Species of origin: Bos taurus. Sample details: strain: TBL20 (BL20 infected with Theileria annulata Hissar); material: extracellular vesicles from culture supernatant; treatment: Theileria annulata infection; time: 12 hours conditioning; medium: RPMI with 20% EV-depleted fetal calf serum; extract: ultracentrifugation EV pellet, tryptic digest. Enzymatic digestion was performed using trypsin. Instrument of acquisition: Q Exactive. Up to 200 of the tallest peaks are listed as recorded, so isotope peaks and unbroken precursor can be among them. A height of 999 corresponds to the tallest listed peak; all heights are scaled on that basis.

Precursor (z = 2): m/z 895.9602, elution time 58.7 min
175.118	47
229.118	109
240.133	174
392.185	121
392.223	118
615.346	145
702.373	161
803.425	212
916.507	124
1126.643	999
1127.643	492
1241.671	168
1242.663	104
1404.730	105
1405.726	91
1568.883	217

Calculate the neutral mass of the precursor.
Take the m/z, subtract 1.00728, multiply what remains by 2, and you get 1789.906 Da.

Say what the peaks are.
y(10) = 1126.643; y(10) isotope = 1127.643; y(7) = 803.425; b(3)-H2O = 240.133; y(11) = 1241.671; y(6) = 702.373; y(5) = 615.346; y(8) = 916.507; VE internal = 229.118; y(12) = 1404.730; y(12) isotope = 1405.726; y(1) = 175.118

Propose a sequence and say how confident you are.
GTVEYDPLLTSPETLR (prob. 99%)

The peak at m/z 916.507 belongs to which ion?
That's y(8) at m/z 916.507, in other words the last 8 residues (LTSPETLR), charge 1+.

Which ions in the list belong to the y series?
y1, y5, y6, y7, y8, y10, y11 and y12.

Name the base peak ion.
The ion y(10) gives the peak at m/z 1126.643; it corresponds to the last 10 residues (PLLTSPETLR), charge 1+.